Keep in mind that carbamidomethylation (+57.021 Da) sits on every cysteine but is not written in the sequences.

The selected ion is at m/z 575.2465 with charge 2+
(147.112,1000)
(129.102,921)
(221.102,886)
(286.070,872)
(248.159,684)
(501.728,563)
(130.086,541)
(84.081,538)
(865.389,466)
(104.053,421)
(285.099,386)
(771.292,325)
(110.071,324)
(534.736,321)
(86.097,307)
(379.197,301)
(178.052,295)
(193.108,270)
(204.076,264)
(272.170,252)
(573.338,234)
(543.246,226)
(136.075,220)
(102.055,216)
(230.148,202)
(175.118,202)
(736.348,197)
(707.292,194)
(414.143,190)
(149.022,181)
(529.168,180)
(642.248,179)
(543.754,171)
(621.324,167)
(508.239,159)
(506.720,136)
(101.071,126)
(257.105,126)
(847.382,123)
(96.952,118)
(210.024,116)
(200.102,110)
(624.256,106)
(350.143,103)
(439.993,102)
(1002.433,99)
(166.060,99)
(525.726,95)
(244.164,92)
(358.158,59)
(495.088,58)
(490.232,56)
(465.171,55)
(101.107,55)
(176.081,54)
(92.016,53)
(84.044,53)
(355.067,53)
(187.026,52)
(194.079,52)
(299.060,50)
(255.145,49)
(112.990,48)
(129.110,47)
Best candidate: M[Oxidation]HEDIEMTK
Chance of being right: 99%
Runners-up: none
Modified residues: oxidation on M1
Elemental formula: C46H76N12O18S2
Theoretical neutral mass: 1148.4842 Da
Error: -5.0 ppm
Matched intensity: 67%
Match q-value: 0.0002
Measured neutral mass: 1148.478 Da
Order taken from the database: none
Explained peaks:
147.112,y1
248.159,y2
379.197,y3
508.239,y4
621.324,y5
736.348,y6
865.389,y7
501.728,y8++
285.099,b2
414.143,b3
529.168,b4
642.248,b5
771.292,b6
129.102,y1-H2O
130.086,y1-NH3
230.148,y2-H2O
490.232,y4-H2O
847.382,y7-H2O
221.102,b2-CH4SO
350.143,b3-CH4SO
465.171,b4-CH4SO
707.292,b6-CH4SO
257.105,a2
543.246,precursor-CH4SO++
358.158,internal EDI
84.044,E-H2O immonium
84.081,K-NH3 immonium
86.097,L/I immonium
101.107,K immonium
102.055,E immonium
104.053,M immonium
110.071,H immonium

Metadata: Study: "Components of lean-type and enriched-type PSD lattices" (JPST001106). Synaptic plasma membrane treated with octylglucoside; chloroform/methanol precipitation; MPEX PTS-soluble and insoluble fractions; reduction, alkylation, trypsin digestion; C18 cleanup; Easy nLC1000 with Q Exactive Plus; Mascot search against rat SwissProt. The sample: organism: Rattus norvegicus. Digestion was done with trypsin. Peptides were fragmented with HCD.